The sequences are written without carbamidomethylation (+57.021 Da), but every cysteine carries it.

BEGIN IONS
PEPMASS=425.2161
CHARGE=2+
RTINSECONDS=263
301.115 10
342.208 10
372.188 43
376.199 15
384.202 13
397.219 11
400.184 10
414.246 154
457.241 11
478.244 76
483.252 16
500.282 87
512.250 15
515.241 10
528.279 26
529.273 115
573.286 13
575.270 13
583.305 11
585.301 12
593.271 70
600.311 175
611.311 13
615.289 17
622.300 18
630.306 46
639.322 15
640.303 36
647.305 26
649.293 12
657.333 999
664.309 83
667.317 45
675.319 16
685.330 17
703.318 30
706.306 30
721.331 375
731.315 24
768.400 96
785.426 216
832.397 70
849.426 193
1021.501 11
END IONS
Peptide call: KGADGVM[Oxidation]R
Estimated probability: 99%
Calculated monoisotopic mass: 848.4174 Da; Intensity explained: 75%; Bonds covered: 6 of 7; Taxon: Mus musculus; Precursor neutral mass: 848.418 Da
Peak labels: int GADG = 301.12; b4 = 372.19; y4-CH4SO = 414.25; y4 = 478.24; a6 = 500.28; b6 = 528.28; y5-CH4SO = 529.27; y5 = 593.27; y6-CH4SO = 600.31; b7-CH4SO = 611.31; y7-CH4SO = 657.33; y6 = 664.31; b7 = 675.32; y7-H2O = 703.32; y7 = 721.33; p = 849.43

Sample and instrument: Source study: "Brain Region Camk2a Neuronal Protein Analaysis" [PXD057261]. organism=Mus musculus. Camk2a+ excitatory neurons in mice were labelled in vivo with a cell-type-specific BONCAT tool (mutant PheRS expressed under Camk2a-Cre), brain regions were dissected, and labelled nascent proteins were enriched and analysed by LC-MS. These runs compare cortex from a BONCAT transgenic mouse with a wild-type background control to identify labelled neuronal proteins. Recorded for this sample: extract: BONCAT-labelled protein enrichment (DBCO beads). Digest: trypsin. Run on timsTOF Pro.